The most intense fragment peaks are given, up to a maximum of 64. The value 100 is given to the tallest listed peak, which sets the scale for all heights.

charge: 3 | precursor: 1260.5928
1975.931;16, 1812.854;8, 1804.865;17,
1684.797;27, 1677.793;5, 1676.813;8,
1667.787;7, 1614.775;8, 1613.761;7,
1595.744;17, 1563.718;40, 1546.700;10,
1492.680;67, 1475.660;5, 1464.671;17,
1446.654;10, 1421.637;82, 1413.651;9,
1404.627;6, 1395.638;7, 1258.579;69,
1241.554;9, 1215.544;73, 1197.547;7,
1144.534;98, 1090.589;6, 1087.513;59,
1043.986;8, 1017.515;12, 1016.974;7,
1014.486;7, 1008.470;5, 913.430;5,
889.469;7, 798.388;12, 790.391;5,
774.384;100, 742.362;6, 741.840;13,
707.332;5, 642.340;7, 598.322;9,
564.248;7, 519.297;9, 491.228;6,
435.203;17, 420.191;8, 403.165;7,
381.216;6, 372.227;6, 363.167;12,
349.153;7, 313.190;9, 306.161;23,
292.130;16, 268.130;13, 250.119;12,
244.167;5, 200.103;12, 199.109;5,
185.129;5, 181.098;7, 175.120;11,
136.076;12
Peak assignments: 175.120 [y1 +R]; 306.161 [y2 +M]; 435.203 [y3 +E]; 564.248 [y4 +E]; 774.384 [y6 +PL]; 1087.513 [y9 +PSE]; 1144.534 [y10 +G]; 1258.579 [y11 +N]; 1421.637 [y12 +Y]; 1492.680 [y13 +A]; 1563.718 [y14 +A]; 1676.813 [y15 +I]; 1804.865 [y17 +GA]; 913.430 [b9]; 1014.486 [b10 +T]; 1215.544 [b12 +SN]; 1413.651 [b14 +PT]; 707.332 [b14^2+]; 1613.761 [b16 +SI]; 1684.797 [b17 +A]; 1812.854 [b18 +Q]; 1975.931 [b19 +Y]; 1016.974 [b20^2+ +G]; 1241.554 [y11-NH3]; 1404.627 [y12-NH3]; 1475.660 [y13-NH3]; 1546.700 [y14-NH3]; 1197.547 [b12-H2O]; 741.840 [b15-H2O^2+]; 1595.744 [b16-H2O]; 798.388 [b16-H2O^2+]; 1667.787 [b17-NH3]; 1008.470 [b20-NH3^2+]; 1043.986 [b21-NH3^2+]; 181.098 [internal PT-H2O]; 185.129 [internal LA]; 199.109 [internal PT]; 200.103 [internal AQ]; 292.130 [internal QY]; 313.190 [internal IAQ]; 349.153 [internal QYG]; 363.167 [internal AQY]; 420.191 [internal AQYG]; 598.322 [internal PTSIAQ]; 136.076 [imm(Y)]; 1614.775 [b16 13C]
Leading candidate: AMTNLASHSTSNPTSIAQYGAIAAYNGPSEPLEEMR
Match probability: 99%
Next best: none found
Chemical formula: C160H251N45O57S2; Calculated mass: 3778.7567 Da; Intensity explained: 87%; Cleavages seen: 21 of 35; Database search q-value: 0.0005; From protein: Aspartate aminotransferase (aspB, P53001); Position in protein: 258-293; Residues the ladder does not order: A1-S9, S11-N12, P13-T14, S15-I16, P28-E30, P31-L32

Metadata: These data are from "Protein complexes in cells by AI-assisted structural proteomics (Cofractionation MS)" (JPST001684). This sample is of Bacillus subtilis subsp. subtilis str. 168 origin. The sample: strain: 168. Protease for the digest: trypsin. Instrument: Q Exactive.